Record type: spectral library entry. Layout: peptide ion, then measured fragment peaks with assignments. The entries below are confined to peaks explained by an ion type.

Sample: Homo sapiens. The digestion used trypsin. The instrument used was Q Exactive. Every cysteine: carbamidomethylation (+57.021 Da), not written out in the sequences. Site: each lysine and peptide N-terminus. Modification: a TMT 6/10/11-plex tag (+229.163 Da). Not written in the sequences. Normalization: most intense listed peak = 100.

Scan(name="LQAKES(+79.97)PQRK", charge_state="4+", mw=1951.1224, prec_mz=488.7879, msms=[(112.086, 3, "imm. R-17"), (230.169, 100, "intact tag"), (258.177, 3, "y2-17(2+)"), (266.691, 3, "y2(2+)"), (315.258, 7, "a1"), (343.253, 16, "b1"), (370.734, 5, "y4-17(2+)"), (376.275, 20, "y1"), (379.246, 44, "y4(2+)"), (413.757, 5, "y5-98(2+)"), (441.794, 3, "b4-17(2+)"), (450.306, 36, "b4(2+)"), (464.292, 43, "p-98(4+)"), (464.543, 30, "p-98(4+) isotope"), (471.311, 13, "b2"), (514.828, 16, "b5(2+)"), (515.352, 9, "y2-17"), (540.331, 3, "internal AKE-18"), (549.338, 21, "b6-98(2+)"), (558.342, 14, "internal AKE"), (597.867, 3, "b7-98(2+)"), (643.407, 6, "y3-17"), (661.891, 4, "b8-98(2+)")])
Probability correct: 99%

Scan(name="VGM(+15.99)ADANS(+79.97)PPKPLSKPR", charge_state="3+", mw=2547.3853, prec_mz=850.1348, msms=[(112.086, 4, "imm. R-17"), (175.118, 5, "y1"), (230.169, 100, "intact tag"), (272.171, 8, "y2"), (301.243, 51, "a1"), (329.237, 25, "b1"), (386.258, 21, "b2"), (469.296, 10, "b3-64"), (540.335, 5, "b4-64"), (552.370, 7, "internal PPK"), (642.431, 5, "y7(2+)"), (642.931, 5, "y7(2+) isotope"), (655.358, 40, "b5-64"), (682.447, 5, "y8-17(2+)"), (690.954, 22, "y8(2+)"), (716.461, 4, "y4"), (719.360, 6, "b5"), (726.399, 7, "b6-64"), (730.972, 14, "y9-17(2+)"), (739.482, 87, "y9(2+)"), (773.994, 9, "y10-98(2+)"), (817.477, 4, "p-98(3+)"), (831.008, 3, "y11-98(2+)"), (831.515, 5, "y11-98(2+) isotope"), (840.441, 12, "b7-64"), (866.540, 5, "y12-98(2+)"), (909.571, 10, "y6-17"), (926.595, 37, "y6"), (973.458, 6, "b8-98"), (974.460, 7, "b8-98 isotope"), (1283.857, 5, "y7"), (1380.906, 11, "y8"), (1477.943, 7, "y9"), (1478.958, 9, "y9 isotope")])
Probability correct: 99%

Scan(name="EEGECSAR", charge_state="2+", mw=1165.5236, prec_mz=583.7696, msms=[(112.086, 18, "imm. R-17"), (133.042, 27, "imm. C(cam)"), (158.092, 48, "y1-17"), (175.118, 100, "y1"), (230.170, 42, "intact tag"), (315.177, 7, "y3-18"), (331.217, 14, "a1"), (333.188, 15, "y3"), (359.212, 15, "b1"), (460.258, 9, "a2"), (476.190, 11, "y4-17"), (488.256, 22, "b2"), (493.219, 20, "y4"), (545.277, 23, "b3"), (646.323, 14, "a4"), (674.317, 38, "b4"), (679.284, 22, "y6"), (806.355, 23, "a5"), (808.324, 13, "y7"), (834.348, 27, "b5"), (893.384, 10, "a6"), (903.367, 9, "b6-18"), (921.376, 8, "b6")])
Probability correct: 99%

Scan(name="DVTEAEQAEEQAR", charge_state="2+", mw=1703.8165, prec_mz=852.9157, msms=[(112.086, 8, "imm. R-17"), (158.092, 17, "y1-17"), (172.107, 3, "internal QA-28"), (173.092, 5, "internal EA-28"), (175.119, 48, "y1"), (183.076, 7, "internal EA-18"), (200.102, 5, "internal QA"), (201.087, 16, "internal EA"), (229.129, 10, "y2-17"), (230.170, 41, "intact tag"), (231.097, 6, "internal TE"), (240.097, 17, "internal EQ-18"), (241.081, 11, "internal EE-18"), (246.155, 8, "y2"), (258.108, 12, "internal EQ"), (259.092, 4, "internal EE"), (284.123, 4, "internal TEA-18"), (302.134, 6, "internal TEA"), (311.134, 10, "internal AEQ-18"), (312.118, 8, "internal EAE-18"), (329.146, 10, "internal AEQ"), (330.129, 5, "internal EAE"), (345.196, 100, "b1"), (357.187, 6, "y3-17"), (374.214, 27, "y3"), (416.269, 30, "a2"), (444.264, 29, "b2"), (458.187, 6, "internal EAEQ"), (486.229, 4, "y4-17"), (503.256, 22, "y4"), (517.317, 5, "a3"), (527.302, 4, "b3-18"), (545.312, 21, "b3"), (632.298, 5, "y5"), (646.360, 13, "a4"), (656.343, 5, "b4-18"), (674.354, 56, "b4"), (703.336, 10, "y6"), (717.396, 5, "a5"), (727.379, 4, "b5-18"), (745.390, 45, "b5"), (813.382, 6, "y7-18"), (814.367, 5, "y7-17"), (831.393, 18, "y7"), (843.909, 9, "p-18(2+)"), (846.437, 8, "a6"), (856.419, 3, "b6-18"), (874.433, 42, "b6"), (960.433, 11, "y8"), (974.496, 5, "a7"), (1002.491, 26, "b7"), (1031.471, 32, "y9"), (1073.528, 14, "b8"), (1142.502, 4, "y10-18"), (1160.515, 14, "y10"), (1202.571, 9, "b9"), (1261.560, 24, "y11"), (1331.611, 7, "b10"), (1360.630, 39, "y12")])
Probability correct: 99%